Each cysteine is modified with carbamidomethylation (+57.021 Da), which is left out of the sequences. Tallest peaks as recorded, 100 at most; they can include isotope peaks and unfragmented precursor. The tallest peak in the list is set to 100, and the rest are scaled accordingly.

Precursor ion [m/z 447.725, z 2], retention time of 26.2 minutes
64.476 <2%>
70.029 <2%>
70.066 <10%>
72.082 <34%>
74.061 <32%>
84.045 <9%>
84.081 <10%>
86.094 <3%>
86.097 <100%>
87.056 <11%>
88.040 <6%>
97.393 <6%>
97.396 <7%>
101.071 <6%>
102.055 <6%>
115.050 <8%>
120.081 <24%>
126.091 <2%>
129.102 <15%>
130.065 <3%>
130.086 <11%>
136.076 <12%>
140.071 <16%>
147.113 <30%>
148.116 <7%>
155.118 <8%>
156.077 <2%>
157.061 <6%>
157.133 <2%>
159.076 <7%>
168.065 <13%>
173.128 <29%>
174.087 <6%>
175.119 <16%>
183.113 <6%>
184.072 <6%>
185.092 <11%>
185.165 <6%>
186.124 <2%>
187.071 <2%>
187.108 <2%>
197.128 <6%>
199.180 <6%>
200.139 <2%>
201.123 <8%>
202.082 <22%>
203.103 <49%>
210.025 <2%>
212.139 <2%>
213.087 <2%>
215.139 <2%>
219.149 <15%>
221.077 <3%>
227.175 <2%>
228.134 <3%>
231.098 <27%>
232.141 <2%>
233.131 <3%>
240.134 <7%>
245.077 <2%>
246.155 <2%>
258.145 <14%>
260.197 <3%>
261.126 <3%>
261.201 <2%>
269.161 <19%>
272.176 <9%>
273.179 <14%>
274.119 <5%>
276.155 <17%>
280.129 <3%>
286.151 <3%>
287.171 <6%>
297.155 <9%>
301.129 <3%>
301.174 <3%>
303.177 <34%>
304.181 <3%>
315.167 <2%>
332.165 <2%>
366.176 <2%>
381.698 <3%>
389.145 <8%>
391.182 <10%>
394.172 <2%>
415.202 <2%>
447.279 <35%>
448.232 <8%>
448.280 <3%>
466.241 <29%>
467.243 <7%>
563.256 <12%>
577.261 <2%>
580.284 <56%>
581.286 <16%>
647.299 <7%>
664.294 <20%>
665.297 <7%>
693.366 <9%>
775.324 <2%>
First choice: GGSLNYGAR
Match confidence: 0.99
Could also be: none in contention
Monoisotopic mass: 893.4355 Da
Matched intensity: 38%
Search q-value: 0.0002
From protein: Lipoprotein (PLOB_00004657, A0ABN8N7S1)
Matched peaks: 86.097 (Imm-L/I); 87.056 (a2); 115.050 (b2); 136.076 (Imm-Y); 174.087 (a3); 175.119 (y1); 184.072 (b3-H2O); 202.082 (b3); 240.134 (internal GSL-H2O); 246.155 (y2); 258.145 (internal GSL); 286.151 (y3-NH3); 287.171 (a4); 297.155 (b4-H2O); 303.177 (y3); 304.181 (y3 iso1); 315.167 (b4); 381.698 (y7-H2O++); 448.232 (y4-H2O); 466.241 (y4); 467.243 (y4 iso1); 563.256 (y5-NH3); 580.284 (y5); 581.286 (y5 iso1); 693.366 (y6)

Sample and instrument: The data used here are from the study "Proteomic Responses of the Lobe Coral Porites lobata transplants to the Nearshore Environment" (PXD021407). This sample is of Porites lobata origin. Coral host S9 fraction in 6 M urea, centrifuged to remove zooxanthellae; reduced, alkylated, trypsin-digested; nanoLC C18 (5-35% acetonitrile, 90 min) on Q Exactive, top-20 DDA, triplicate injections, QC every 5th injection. Sample conditions: material: coral fragment; extract: host S9 post-mitochondrial protein fraction, tryptic digest. The digestion used trypsin. Acquisition details: instrument Q Exactive, fragmentation HCD.